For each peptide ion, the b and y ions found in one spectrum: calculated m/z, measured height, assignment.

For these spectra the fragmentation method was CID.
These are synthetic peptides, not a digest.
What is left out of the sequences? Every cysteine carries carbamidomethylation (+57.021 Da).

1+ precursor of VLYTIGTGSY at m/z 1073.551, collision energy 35
> 427.182 9 "y4"
> 477.271 21 "b4"
> 484.204 26 "y5"
> 590.355 60 "b5"
> 597.288 65 "y6"
> 647.376 23 "b6"
> 698.336 74 "y7"
> 748.424 33 "b7"
> 805.445 26 "b8"
> 861.399 70 "y8"
> 892.477 100 "b9"
> 974.483 2 "y9"

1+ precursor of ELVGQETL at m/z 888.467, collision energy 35
> 342.202 6 "b3"
> 362.192 4 "y3"
> 399.224 10 "b4"
> 490.251 8 "y4"
> 527.282 30 "b5"
> 547.272 37 "y5"
> 646.341 100 "y6"
> 656.325 71 "b6"
> 757.373 87 "b7"
> 759.425 3 "y7"

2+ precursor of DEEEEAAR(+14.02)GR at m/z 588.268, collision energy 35
> 232.140 5 "y2"
> 245.077 4 "b2"
> 272.669 9 "y5++"
> 337.191 13 "y6++"
> 374.119 4 "b3"
> 402.257 19 "y3"
> 466.233 27 "y8++"
> 473.294 1 "y4"
> 503.162 3 "b4"
> 530.755 100 "y9++"
> 544.331 4 "y5"
> 673.374 1 "y6"
> 703.242 1 "b6"
> 944.396 3 "b8"
> 1001.417 3 "b9"

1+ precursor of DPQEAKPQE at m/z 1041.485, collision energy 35
> 470.188 5 "b4"
> 501.267 2 "y4"
> 541.225 24 "b5"
> 572.304 4 "y5"
> 669.320 12 "b6"
> 701.346 3 "y6"
> 829.405 1 "y7"
> 894.432 1 "b8"
> 926.458 100 "y8"

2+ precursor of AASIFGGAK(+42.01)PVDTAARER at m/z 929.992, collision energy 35
> 304.162 1 "y2"
> 460.263 2 "y3"
> 471.756 2 "b10++"
> 490.266 1 "b5"
> 507.770 2 "y9++"
> 521.290 1 "b11++"
> 531.300 2 "y4"
> 547.287 21 "b6"
> 578.803 1 "b12++"
> 592.823 2 "y10++"
> 602.337 2 "y5"
> 604.309 1 "b7"
> 628.341 4 "y11++"
> 629.327 2 "b13++"
> 656.852 9 "y12++"
> 675.346 3 "b8"
> 685.363 24 "y13++"
> 703.385 100 "y6"
> 758.897 6 "y14++"
> 778.415 1 "b16++"
> 815.439 4 "y15++"
> 818.411 3 "y7"
> 842.936 2 "b17++"
> 845.452 13 "b9"
> 858.955 9 "y16++"
> 894.474 5 "y17++"
> 917.480 1 "y8"
> 1014.533 12 "y9"
> 1041.573 2 "b11"
> 1156.600 14 "b12"
> 1184.638 2 "y10"
> 1328.684 2 "b14"
> 1369.718 1 "y13"
> 1555.823 2 "b16"
> 1684.865 8 "b17"

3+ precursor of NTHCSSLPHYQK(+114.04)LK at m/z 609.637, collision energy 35
> 353.157 6 "b3"
> 465.761 6 "y6++"
> 502.335 16 "y3"
> 513.187 10 "b4"
> 514.288 39 "y7++"
> 517.727 23 "b9++"
> 570.830 6 "y8++"
> 599.259 6 "b10++"
> 600.219 39 "b5"
> 614.346 3 "y9++"
> 630.393 13 "y4"
> 657.862 45 "y10++"
> 663.288 3 "b11++"
> 687.252 6 "b6"
> 737.877 100 "y11++"
> 784.357 13 "b12++"
> 793.457 39 "y5"
> 800.336 16 "b7"
> 806.407 32 "y12++"
> 840.899 13 "b13++"
> 930.516 6 "y6"
> 1027.568 13 "y7"

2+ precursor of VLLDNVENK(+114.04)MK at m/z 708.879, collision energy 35
> 213.160 12 "b2"
> 278.153 8 "y2"
> 326.244 10 "b3"
> 382.192 4 "y5++"
> 431.726 3 "y6++"
> 441.271 11 "b4"
> 488.748 12 "y7++"
> 520.291 20 "y3"
> 546.261 20 "y8++"
> 555.314 14 "b5"
> 570.306 14 "b9++"
> 602.803 100 "y9++"
> 634.334 48 "y4"
> 635.827 22 "b10++"
> 654.382 39 "b6"
> 659.345 38 "y10++"
> 763.377 83 "y5"
> 783.425 16 "b7"
> 862.445 21 "y6"
> 897.468 7 "b8"
> 976.488 37 "y7"
> 1091.515 39 "y8"
> 1139.605 16 "b9"
> 1204.599 30 "y9"
> 1270.646 17 "b10"

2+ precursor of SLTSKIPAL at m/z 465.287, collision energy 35
> 201.123 32 "b2"
> 300.192 44 "y3"
> 302.171 12 "b3"
> 365.229 12 "y7++"
> 399.740 20 "b8++"
> 413.276 4 "y4"
> 517.298 8 "b5"
> 541.371 4 "y5"
> 628.403 20 "y6"
> 630.382 40 "b6"
> 729.451 100 "y7"
> 798.472 24 "b8"

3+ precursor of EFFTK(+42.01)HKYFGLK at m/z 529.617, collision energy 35
> 277.118 5 "b2"
> 314.179 1 "y5++"
> 317.218 2 "y3"
> 378.226 15 "y6++"
> 424.187 1 "b3"
> 446.756 14 "y7++"
> 464.287 6 "y4"
> 480.751 2 "b7++"
> 531.808 15 "y8++"
> 582.332 70 "y9++"
> 627.350 14 "y5"
> 655.866 100 "y10++"
> 720.869 19 "b11++"
> 729.401 5 "y11++"
> 755.445 1 "y6"
> 832.399 6 "b6"

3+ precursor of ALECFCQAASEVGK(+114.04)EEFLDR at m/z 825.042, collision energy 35
> 290.146 11 "y2"
> 314.171 5 "b3"
> 403.230 11 "y3"
> 404.695 2 "y6++"
> 474.202 5 "b4"
> 550.298 21 "y4"
> 554.275 39 "y8++"
> 603.809 21 "y9++"
> 621.270 7 "b5"
> 668.331 11 "y10++"
> 679.341 20 "y5"
> 747.365 36 "y12++"
> 781.301 8 "b6"
> 782.884 28 "y13++"
> 808.384 28 "y6"
> 833.372 1 "b14++"
> 846.913 25 "y14++"
> 897.893 6 "b15++"
> 909.359 8 "b7"
> 926.928 32 "y15++"
> 962.414 7 "b16++"
> 980.396 9 "b8"
> 1000.463 76 "y16++"
> 1035.948 3 "b17++"
> 1050.521 5 "y7"
> 1051.434 12 "b9"
> 1080.478 54 "y17++"
> 1092.490 8 "b18++"
> 1107.543 26 "y8"
> 1138.466 3 "b10"
> 1144.999 100 "y18++"
> 1150.004 2 "b19++"
> 1201.541 1 "y19++"
> 1206.611 8 "y9"
> 1267.508 4 "b11"
> 1335.654 2 "y10"
> 1366.577 6 "b12"
> 1422.686 4 "y11"
> 1423.598 4 "b13"
> 1493.723 2 "y12"
> 1564.760 1 "y13"

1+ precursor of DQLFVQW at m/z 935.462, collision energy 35
> 333.156 10 "y2"
> 357.177 16 "b3"
> 432.224 10 "y3"
> 504.245 34 "b4"
> 579.293 9 "y4"
> 603.314 100 "b5"
> 692.377 16 "y5"
> 731.372 95 "b6"
> 820.435 4 "y6"

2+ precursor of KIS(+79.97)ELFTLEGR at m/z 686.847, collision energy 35
> 232.140 42 "y2"
> 242.186 34 "b2"
> 288.161 3 "y5++"
> 326.159 4 "b5++"
> 361.183 32 "y3"
> 361.695 4 "y6++"
> 399.694 4 "b6++"
> 409.185 12 "b3"
> 418.237 1 "y7++"
> 450.217 1 "b7++"
> 474.267 35 "y4"
> 482.759 6 "y8++"
> 538.227 72 "b4"
> 566.258 7 "y9++"
> 571.281 9 "b9++"
> 575.315 68 "y5"
> 599.791 2 "b10++"
> 622.800 48 "y10++"
> 651.311 52 "b5"
> 722.383 100 "y6"
> 798.380 26 "b6"
> 835.467 60 "y7"
> 899.427 7 "b7"
> 964.510 77 "y8"
> 1012.511 14 "b8"
> 1131.508 28 "y9"
> 1141.554 19 "b9"
> 1198.576 2 "b10"
> 1244.592 9 "y10"

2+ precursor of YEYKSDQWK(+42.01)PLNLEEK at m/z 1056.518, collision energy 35
> 405.198 4 "y3"
> 456.177 4 "b3"
> 518.282 6 "y4"
> 584.271 2 "b4"
> 599.827 1 "y9++"
> 632.325 8 "y5"
> 671.304 3 "b5"
> 684.317 1 "b10++"
> 740.859 1 "b11++"
> 745.409 2 "y6"
> 786.330 15 "b6"
> 797.880 3 "b12++"
> 828.933 9 "y13++"
> 842.462 100 "y7"
> 854.422 1 "b13++"
> 910.465 43 "y14++"
> 914.389 5 "b7"
> 918.944 1 "b14++"
> 974.986 3 "y15++"
> 983.465 6 "b15++"
> 1012.567 25 "y8"
> 1100.468 14 "b8"
> 1198.647 16 "y9"
> 1270.574 72 "b9"
> 1326.705 14 "y10"
> 1367.627 1 "b10"
> 1441.732 8 "y11"
> 1480.711 7 "b11"
> 1528.764 24 "y12"
> 1594.754 4 "b12"
> 1656.859 2 "y13"
> 1707.838 5 "b13"
> 1836.880 7 "b14"
> 1965.923 2 "b15"